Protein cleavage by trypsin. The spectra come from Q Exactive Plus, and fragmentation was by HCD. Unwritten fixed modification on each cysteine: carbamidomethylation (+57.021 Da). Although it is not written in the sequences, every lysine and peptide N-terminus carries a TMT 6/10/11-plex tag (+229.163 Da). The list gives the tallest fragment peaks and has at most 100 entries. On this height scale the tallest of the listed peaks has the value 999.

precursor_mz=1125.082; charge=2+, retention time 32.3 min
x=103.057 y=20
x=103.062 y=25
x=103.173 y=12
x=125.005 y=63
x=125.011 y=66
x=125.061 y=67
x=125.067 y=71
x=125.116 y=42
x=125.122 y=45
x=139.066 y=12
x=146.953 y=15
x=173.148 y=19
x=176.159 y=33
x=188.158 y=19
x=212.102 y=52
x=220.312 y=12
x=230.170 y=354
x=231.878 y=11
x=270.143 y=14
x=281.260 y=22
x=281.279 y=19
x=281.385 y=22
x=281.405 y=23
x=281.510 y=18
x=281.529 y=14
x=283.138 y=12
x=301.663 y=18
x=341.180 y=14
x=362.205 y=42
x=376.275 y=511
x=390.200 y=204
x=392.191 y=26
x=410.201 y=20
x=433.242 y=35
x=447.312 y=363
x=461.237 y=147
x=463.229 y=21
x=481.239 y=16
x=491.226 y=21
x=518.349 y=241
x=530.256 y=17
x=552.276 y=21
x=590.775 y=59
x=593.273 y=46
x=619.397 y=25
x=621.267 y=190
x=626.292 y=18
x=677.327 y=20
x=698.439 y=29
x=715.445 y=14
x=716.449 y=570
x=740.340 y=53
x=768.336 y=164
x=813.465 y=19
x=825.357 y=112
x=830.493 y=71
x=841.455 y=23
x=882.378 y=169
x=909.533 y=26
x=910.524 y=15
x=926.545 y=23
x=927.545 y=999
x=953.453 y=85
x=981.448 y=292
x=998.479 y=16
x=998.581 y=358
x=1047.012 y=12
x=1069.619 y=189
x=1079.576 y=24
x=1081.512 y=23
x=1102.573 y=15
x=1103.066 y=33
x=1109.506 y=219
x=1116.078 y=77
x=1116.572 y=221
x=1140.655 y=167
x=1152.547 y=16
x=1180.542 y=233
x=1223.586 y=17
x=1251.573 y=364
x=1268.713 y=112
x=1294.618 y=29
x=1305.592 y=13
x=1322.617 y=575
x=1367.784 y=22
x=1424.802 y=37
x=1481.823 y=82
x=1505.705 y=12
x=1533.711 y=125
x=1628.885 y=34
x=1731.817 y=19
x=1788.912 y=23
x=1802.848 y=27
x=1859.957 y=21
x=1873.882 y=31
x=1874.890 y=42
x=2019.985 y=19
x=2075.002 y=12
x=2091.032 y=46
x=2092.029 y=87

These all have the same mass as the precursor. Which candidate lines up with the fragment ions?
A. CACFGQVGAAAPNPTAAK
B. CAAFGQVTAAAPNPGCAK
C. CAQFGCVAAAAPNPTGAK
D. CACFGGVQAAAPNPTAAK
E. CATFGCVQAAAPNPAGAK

D: CACFGGVQAAAPNPTAAK.

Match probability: 99%
Peak labels:
376.275 → y1 +K
447.312 → y2 +A
518.349 → y3 +A
619.397 → y4 +T
716.449 → y5 +P
830.493 → y6 +N
927.545 → y7 +P
998.581 → y8 +A
1069.619 → y9 +A
1140.655 → y10 +A
1268.713 → y11 +Q
1367.784 → y12 +V
1424.802 → y13 +G
1481.823 → y14 +G
1628.885 → y15 +F
1788.912 → y16 +C
1859.957 → y17 +A
390.200 → b1 +C
461.237 → b2 +A
621.267 → b3 +C
768.336 → b4 +F
825.357 → b5 +G
882.378 → b6 +G
981.448 → b7 +V
1109.506 → b8 +Q
1180.542 → b9 +A
1251.573 → b10 +A
1322.617 → b11 +A
1533.711 → b13 +PN
1731.817 → b15 +PT
1802.848 → b16 +A
1873.882 → b17 +A
698.439 → y5-H2O
813.465 → y6-NH3
909.533 → y7-H2O
910.524 → y7-NH3
1305.592 → b11-NH3
362.205 → a1
433.242 → a2
593.273 → a3
740.340 → a4
953.453 → a7
1081.512 → a8
1152.547 → a9
1223.586 → a10
1294.618 → a11
1116.078 → precursor-H2O++
1116.572 → precursor-NH3++
212.102 → int(PN)
270.143 → int(PTA)
283.138 → int(APN)
341.180 → int(PTAA)
410.201 → int(PNPT)
481.239 → int(PNPTA)
552.276 → int(PNPTAA)
230.170 → cleaved tag
1874.890 → b17 isotope